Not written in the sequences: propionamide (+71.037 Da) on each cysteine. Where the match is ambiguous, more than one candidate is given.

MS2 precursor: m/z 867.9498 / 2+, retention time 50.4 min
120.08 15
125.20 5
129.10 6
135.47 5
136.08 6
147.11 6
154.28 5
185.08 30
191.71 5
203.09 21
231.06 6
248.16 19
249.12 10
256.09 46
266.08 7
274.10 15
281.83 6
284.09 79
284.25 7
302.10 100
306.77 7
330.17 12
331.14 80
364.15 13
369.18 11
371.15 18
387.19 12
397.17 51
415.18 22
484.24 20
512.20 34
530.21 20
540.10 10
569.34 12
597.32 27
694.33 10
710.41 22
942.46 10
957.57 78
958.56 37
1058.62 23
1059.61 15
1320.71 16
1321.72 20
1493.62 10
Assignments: y_1+ +K 147.11, y_2+ +T 248.16, y_9+ 957.57, y_10+ +T 1058.62, y_12+ +DF 1320.71, b_3+ +(fo)-DGT 302.10, b_4+ +I 415.18, b_5+ +D 530.21, y_1-H2O+ 129.10, b_3-H2O+ 284.09, b_4-H2O+ 397.17, b_5-H2O+ 512.20, a_3+ 274.10, a_4+ 387.19, int FT 249.12, int TID 330.17, int DFT 364.15, int PGSE 371.15, int PGSEL 484.24, int PGSELL 597.32, immonium F 120.08, y_12+ isotope 1321.72
Assignment: (fo)-DGTIDFTPGSELLITK
Est. probability: 0.30
Other candidates: DGT(fo)IDFTPGSELLITK - 0.05; other - 0.65
The doubt is over which residue is modified.
Observed mass: 1733.885 Da

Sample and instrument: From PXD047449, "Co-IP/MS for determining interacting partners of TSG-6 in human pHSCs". Species sampled: Homo sapiens. Conditions of this sample: material: primary hepatic stellate cells; treatment: vehicle (PBS); time: 1 h; extract: anti-His tag co-immunoprecipitation. The digesting enzyme was trypsin. Setup: Orbitrap Fusion, HCD.